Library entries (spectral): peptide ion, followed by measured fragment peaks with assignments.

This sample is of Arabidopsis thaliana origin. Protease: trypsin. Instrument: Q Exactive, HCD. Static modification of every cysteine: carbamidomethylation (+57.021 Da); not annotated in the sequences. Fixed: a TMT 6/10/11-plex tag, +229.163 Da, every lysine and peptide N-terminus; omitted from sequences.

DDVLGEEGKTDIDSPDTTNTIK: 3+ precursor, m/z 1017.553
113.06 = 8 | 113.10 = 7 | 173.15 = 9 | 176.16 = 6
180.29 = 7 | 226.72 = 100 | 230.17 = 73 cleaved tag | 345.20 = 20 b1
357.93 = 7 | 376.28 = 60 y1 | 460.23 = 69 b2 | 489.37 = 19 y2
559.30 = 30 b3 | 672.39 = 25 b4 | 701.40 = 16 b9 2+ | 704.46 = 16 y4
730.42 = 9 | 805.52 = 13 y5 | 809.44 = 81 b11 2+ | 858.46 = 20 b6
906.56 = 28 y6 | 907.58 = 11 y6 isotope | 922.99 = 9 | 923.50 = 78 b13 2+
924.49 = 13 | 967.01 = 16 b14 2+ | 987.52 = 21 b7 | 1003.24 = 9
1011.55 = 18 p-H2O 3+ | 1073.05 = 17 b16 2+ | 1074.05 = 20 | 1118.65 = 19 y8
1124.55 = 10 | 1158.64 = 10 | 1190.65 = 13 | 1205.68 = 40 y9
1231.61 = 8 | 1246.68 = 13 y19 2+ | 1296.24 = 15 y20 2+ | 1433.80 = 23 y11
1438.75 = 11 | 1439.78 = 18 | 1447.29 = 15 | 1447.78 = 22
1449.25 = 17 | 2954.97 = 12
Estimated confidence: 99%

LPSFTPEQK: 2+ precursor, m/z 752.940
110.07 = 11 | 120.08 = 7 imm(F) | 136.08 = 6 | 137.59 = 2
173.15 = 3 | 175.12 = 3 | 175.16 = 4 | 176.16 = 9
185.09 = 4 int(PS) | 188.16 = 5 | 207.11 = 2 | 226.71 = 23
226.74 = 3 | 230.17 = 100 cleaved tag | 230.20 = 4 | 248.18 = 18
315.26 = 39 a1 | 332.16 = 3 int(PSF) | 343.25 = 52 b1 | 365.23 = 2
376.27 = 20 y1 | 433.21 = 3 int(PSFT) | 487.31 = 2 y2-NH3 | 489.36 = 3
504.33 = 12 y2 | 556.83 = 2 | 573.30 = 5 y8-NH3 2+ | 646.40 = 3 a4
674.40 = 6 b4 | 720.92 = 2 | 730.42 = 46 y4 | 730.58 = 4
730.91 = 3 | 741.90 = 2 | 743.39 = 3 | 775.45 = 6 b5
787.44 = 3 | 800.49 = 3 | 831.48 = 8 y5 | 978.54 = 6 y6
1004.54 = 3 | 1005.51 = 5 | 1065.59 = 4 y7 | 1103.56 = 3
1118.60 = 4 | 1129.62 = 3 b8 | 1145.61 = 3 y8-NH3 | 1162.63 = 41 y8
1275.69 = 3 | 1346.73 = 6 | 1347.76 = 11 | 1348.73 = 6
1349.69 = 3 | 1350.75 = 4
Estimated confidence: 99%

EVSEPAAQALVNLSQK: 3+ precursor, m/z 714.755
110.07 = 16 | 120.08 = 16 | 136.08 = 16 | 157.14 = 8 int(AL-CO)
169.10 = 11 int(PA) | 172.11 = 11 int(AQ-CO) | 175.12 = 10 | 183.12 = 5
185.13 = 7 int(AL) | 200.11 = 29 int(AQ) | 200.14 = 7 | 214.12 = 7 int(VN)
226.71 = 35 | 230.17 = 62 cleaved tag | 240.14 = 8 int(PAA) | 248.19 = 15
254.12 = 6 | 257.17 = 5 | 271.15 = 7 int(AAQ) | 327.21 = 5 int(LVN)
343.26 = 7 | 359.22 = 8 b1 | 368.20 = 20 int(PAAQ) | 376.28 = 56 y1
386.21 = 40 | 421.73 = 44 | 448.25 = 7 | 456.35 = 11
457.25 = 36 | 458.27 = 13 | 487.31 = 11 y2-NH3 | 501.33 = 7
504.34 = 35 y2 | 521.28 = 9 | 521.78 = 10 | 545.33 = 13 b3
556.80 = 29 | 557.31 = 37 | 561.37 = 7 | 591.38 = 69 y3
600.40 = 6 | 656.36 = 8 b4-H2O | 674.37 = 100 b4 | 704.46 = 19 y4
716.42 = 27 | 757.46 = 10 | 771.42 = 6 b5 | 772.42 = 8
801.48 = 6 y5-NH3 | 802.48 = 7 | 806.46 = 7 | 818.51 = 39 y5
824.46 = 6 b6-H2O | 829.48 = 6 | 842.46 = 54 b6 | 913.51 = 39 b7
917.58 = 18 y6 | 1015.61 = 5 | 1030.65 = 6 | 1031.67 = 7
1041.57 = 14 | 1042.56 = 9 | 1112.60 = 13 b9 | 1113.61 = 14 b9 isotope
Estimated confidence: 99%

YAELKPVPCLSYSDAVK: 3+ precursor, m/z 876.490
110.07 = 23 | 136.08 = 8 imm(Y) | 144.08 = 7 | 175.12 = 10
226.71 = 51 | 226.74 = 8 | 229.10 = 10 | 230.17 = 90 cleaved tag
248.18 = 15 | 272.69 = 25 | 319.22 = 7 | 342.19 = 15
376.27 = 67 y1 | 393.23 = 12 b1 | 402.72 = 10 | 447.31 = 17
456.23 = 23 | 475.35 = 13 y2 | 484.24 = 19 | 518.34 = 8
519.75 = 8 | 532.33 = 47 b5 2+ | 544.36 = 100 | 544.79 = 8
546.38 = 40 y3 | 548.27 = 16 | 580.86 = 20 b6 2+ | 593.31 = 22 b3
612.79 = 38 | 616.39 = 61 | 616.90 = 27 | 630.39 = 60 b7 2+
661.41 = 10 y4 | 669.33 = 15 | 673.40 = 9 | 683.38 = 7
687.84 = 14 | 702.39 = 7 | 706.40 = 17 b4 | 730.41 = 43
733.85 = 13 | 744.93 = 13 | 748.43 = 24 y5 | 758.93 = 17 b9 2+
763.42 = 18 | 764.41 = 10 | 801.44 = 16 | 801.91 = 7
816.47 = 7 | 849.46 = 10 | 858.99 = 7 b11 2+ | 906.53 = 11
908.53 = 8 | 911.50 = 16 y6 | 967.47 = 10 | 998.53 = 18 y7
1041.56 = 10 b14 2+ | 1063.65 = 16 b5 | 1224.57 = 8 | 1235.65 = 8
1236.19 = 14 | 1259.78 = 12 b7 | 1368.70 = 35 y10 | 1564.81 = 14 y12
Estimated confidence: 99%

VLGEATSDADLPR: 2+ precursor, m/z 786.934
110.07 = 10 | 111.22 = 5 | 112.09 = 5 imm(R-NH3) | 120.08 = 8
136.08 = 9 | 140.08 = 10 | 158.09 = 8 y1-NH3 | 175.12 = 30 y1
175.16 = 7 | 226.70 = 32 | 226.73 = 44 | 230.17 = 100 cleaved tag
248.19 = 13 | 255.15 = 29 y2-NH3 | 262.16 = 6 | 272.18 = 23 y2
301.25 = 41 a1 | 329.24 = 41 b1 | 368.24 = 6 y3-NH3 | 376.28 = 16
385.26 = 79 y3 | 414.33 = 5 a2 | 442.33 = 20 b2 | 499.35 = 6 b3
571.33 = 36 y5 | 628.40 = 20 b4 | 699.44 = 10 b5 | 716.37 = 7
754.92 = 13 | 800.49 = 7 b6 | 859.47 = 7 | 945.49 = 9 y9
1002.55 = 25 b8 | 1131.55 = 20 y11 | 1188.61 = 36 b10 | 1244.64 = 22 y12
1399.73 = 7 | 1414.72 = 8 | 1415.75 = 26 | 1418.76 = 22
Estimated confidence: 99%

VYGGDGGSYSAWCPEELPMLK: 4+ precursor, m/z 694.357
110.07 = 10 | 120.08 = 43 | 133.05 = 11 imm(C(cam)) | 136.08 = 93 imm(Y)
153.10 = 15 | 159.09 = 60 imm(W) | 169.10 = 9 | 183.15 = 10 int(LP-CO)
197.13 = 7 | 199.11 = 18 int(PE-CO) | 201.11 = 16 int(PM-CO) | 211.15 = 9 int(LP)
226.73 = 19 | 227.11 = 35 int(PE) | 229.10 = 10 int(PM) | 230.17 = 56 cleaved tag
235.11 = 24 | 248.18 = 26 | 329.24 = 17 b1 | 343.26 = 12
356.15 = 33 int(PEE) | 359.24 = 29 y4 2+ | 376.28 = 78 y1 | 387.14 = 9 int(CPE)
389.71 = 7 | 414.30 = 10 | 447.32 = 15 | 469.24 = 7 int(PEEL)
477.33 = 10 | 489.37 = 54 y2 | 498.33 = 8 | 516.18 = 10 int(CPEE)
549.33 = 7 b3 | 566.85 = 28 | 573.88 = 10 | 588.36 = 12
588.88 = 9 | 602.37 = 73 | 603.37 = 14 | 606.36 = 9 b4
620.41 = 29 y3 | 633.41 = 11 | 644.91 = 17 | 658.91 = 45
716.44 = 7 | 717.46 = 100 y4 | 721.38 = 26 b5 | 737.45 = 8
778.41 = 12 b6 | 830.55 = 9 y5 | 835.43 = 25 b7 | 885.53 = 8
894.47 = 9 a8 | 899.55 = 8 | 904.45 = 23 b8-H2O | 905.44 = 13 b8-H2O isotope
922.46 = 36 b8 | 963.51 = 9 | 995.53 = 11 | 996.53 = 17
1172.57 = 8 b10 | 1185.70 = 11 y8 | 1225.59 = 9 b11-H2O | 1243.60 = 17 b11
Estimated confidence: 99%